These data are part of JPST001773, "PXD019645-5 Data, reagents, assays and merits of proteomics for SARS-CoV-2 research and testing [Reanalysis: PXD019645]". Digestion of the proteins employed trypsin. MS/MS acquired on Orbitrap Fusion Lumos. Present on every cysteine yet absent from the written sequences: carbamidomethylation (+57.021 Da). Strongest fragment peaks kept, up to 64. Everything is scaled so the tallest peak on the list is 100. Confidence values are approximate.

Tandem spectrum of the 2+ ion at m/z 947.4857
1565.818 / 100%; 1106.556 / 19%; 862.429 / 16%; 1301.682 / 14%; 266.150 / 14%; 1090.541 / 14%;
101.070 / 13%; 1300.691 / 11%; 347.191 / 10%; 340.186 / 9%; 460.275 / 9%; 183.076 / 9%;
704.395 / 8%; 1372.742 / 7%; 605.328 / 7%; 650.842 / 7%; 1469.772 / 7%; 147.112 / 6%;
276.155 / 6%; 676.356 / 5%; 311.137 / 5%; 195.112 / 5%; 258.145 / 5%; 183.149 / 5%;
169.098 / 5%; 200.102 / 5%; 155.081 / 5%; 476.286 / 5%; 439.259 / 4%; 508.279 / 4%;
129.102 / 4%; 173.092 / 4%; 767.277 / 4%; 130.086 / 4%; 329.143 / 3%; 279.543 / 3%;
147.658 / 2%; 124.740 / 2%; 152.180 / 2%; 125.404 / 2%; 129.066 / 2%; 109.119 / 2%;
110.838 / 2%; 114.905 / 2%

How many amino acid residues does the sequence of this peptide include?
17 residues in total.

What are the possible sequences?
1. EAQPPAPIEVWTDLAEK (99%)

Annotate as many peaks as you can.
| m/z | ion |
|---|---|
| 101.070 | immonium Q |
| 129.102 | y1-H2O |
| 130.086 | y1-NH3 |
| 147.112 | y1 |
| 169.098 | internal-PA |
| 173.092 | a2 |
| 183.076 | b2-H2O |
| 195.112 | internal-PP |
| 200.102 | internal-AQ |
| 258.145 | y2-H2O |
| 266.150 | internal-PPA |
| 276.155 | y2 |
| 311.137 | b3-H2O |
| 329.143 | b3 |
| 340.186 | internal-PIE |
| 347.191 | y3 |
| 460.275 | y4 |
| 476.286 | internal-PPAPI |
| 508.279 | internal-PAPIE |
| 605.328 | internal-PPAPIE |
| 650.842 | y11++ |
| 676.356 | y6 |
| 862.429 | y7 |
| 1090.541 | y9 |
| 1565.818 | y14 |

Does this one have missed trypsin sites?
No, none.